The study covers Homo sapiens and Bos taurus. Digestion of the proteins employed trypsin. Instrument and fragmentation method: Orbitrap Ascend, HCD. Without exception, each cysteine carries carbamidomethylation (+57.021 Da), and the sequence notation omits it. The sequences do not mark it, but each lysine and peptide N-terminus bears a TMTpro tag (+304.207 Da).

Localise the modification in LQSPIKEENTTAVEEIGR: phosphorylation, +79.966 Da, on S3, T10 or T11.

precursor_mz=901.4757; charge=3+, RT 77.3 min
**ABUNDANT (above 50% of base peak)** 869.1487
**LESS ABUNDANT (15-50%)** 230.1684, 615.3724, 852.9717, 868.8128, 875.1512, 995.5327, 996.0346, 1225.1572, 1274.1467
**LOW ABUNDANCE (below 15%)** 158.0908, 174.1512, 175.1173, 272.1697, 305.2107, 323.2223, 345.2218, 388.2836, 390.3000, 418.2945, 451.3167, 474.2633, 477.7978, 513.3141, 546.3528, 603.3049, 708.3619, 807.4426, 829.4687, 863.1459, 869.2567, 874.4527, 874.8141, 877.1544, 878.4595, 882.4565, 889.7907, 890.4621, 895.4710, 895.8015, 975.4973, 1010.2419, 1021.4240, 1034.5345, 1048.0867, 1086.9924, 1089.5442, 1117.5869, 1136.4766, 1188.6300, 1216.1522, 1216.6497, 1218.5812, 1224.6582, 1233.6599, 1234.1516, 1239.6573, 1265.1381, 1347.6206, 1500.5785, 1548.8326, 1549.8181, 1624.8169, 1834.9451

The modification resides on S3; written in full, LQS(+79.97)PIKEENTTAVEEIGR. The signal assigned to y13^2 at 890.4621, y15^2 at 995.5327 and y12 at 1347.6206 is compatible with S3 and not with T10. Putting the modification on S3 matches y13^2 at 890.4621, y15^2 at 995.5327 and y12 at 1347.6206; putting it on T11 does not.

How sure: 0.99
Assignments:
mz,ion
158.0908,y1-17
175.1173,y1
305.2107,whole tag
345.2218,y3
390.3000,a1
418.2945,b1
474.2633,y4
546.3528,b2
603.3049,y5
615.3724,b3-98
807.4426,b8^2
868.8128,precursor-98^3
869.1487,precursor-98^3 13C
874.4527,y8
890.4621,y13^2
895.4710,precursor-18^3
895.8015,precursor-17^3
975.4973,y9
995.5327,y15^2
996.0346,y15^2 13C
1089.5442,y10
1218.5812,y11
1347.6206,y12